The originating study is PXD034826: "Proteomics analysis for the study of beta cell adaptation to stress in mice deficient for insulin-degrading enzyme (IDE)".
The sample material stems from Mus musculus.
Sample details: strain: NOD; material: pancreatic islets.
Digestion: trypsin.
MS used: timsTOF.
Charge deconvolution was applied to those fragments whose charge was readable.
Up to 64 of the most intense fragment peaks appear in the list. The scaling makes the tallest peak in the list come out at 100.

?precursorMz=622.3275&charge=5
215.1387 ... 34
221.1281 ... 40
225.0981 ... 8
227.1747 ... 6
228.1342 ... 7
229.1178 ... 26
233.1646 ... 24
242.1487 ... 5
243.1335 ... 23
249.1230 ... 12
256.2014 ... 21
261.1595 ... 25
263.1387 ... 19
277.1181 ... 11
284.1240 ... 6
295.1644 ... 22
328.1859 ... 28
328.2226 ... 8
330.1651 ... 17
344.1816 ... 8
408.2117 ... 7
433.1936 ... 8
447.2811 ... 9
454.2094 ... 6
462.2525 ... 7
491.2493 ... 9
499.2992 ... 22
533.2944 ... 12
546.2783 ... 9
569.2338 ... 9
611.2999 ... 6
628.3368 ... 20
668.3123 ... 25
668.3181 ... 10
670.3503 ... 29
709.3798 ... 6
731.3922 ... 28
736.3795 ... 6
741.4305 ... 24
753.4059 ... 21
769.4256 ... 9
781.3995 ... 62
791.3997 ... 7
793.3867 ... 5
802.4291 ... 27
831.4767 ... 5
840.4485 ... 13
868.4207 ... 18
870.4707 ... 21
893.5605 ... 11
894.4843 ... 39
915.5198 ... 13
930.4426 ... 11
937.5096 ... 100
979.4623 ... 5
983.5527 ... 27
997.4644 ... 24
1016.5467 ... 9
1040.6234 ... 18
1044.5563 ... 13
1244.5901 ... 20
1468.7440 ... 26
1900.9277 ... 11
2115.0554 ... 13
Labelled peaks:
227.1747	b2
284.1240	internal PAD
433.1936	internal ASHH
462.2525	y4
533.2944	y5
668.3181	b5
670.3503	y6
753.4059	a6
769.4256	y7
781.3995	b6
840.4485	y8
894.4843	b7
937.5096	y9
1468.7440	y14
1900.9277	y18
2115.0554	y20
Best hit: LLSH[+57.0215]C[+57.0215]LLVTLASHHPADFTPAVHASLDK
Confidence: 0.20
Other contenders: [+57.0215]-LLSHC[+57.0215]LLVTLASHHPADFTPAVHASLDK (confidence 0.15)
The site of the modification is ambiguous.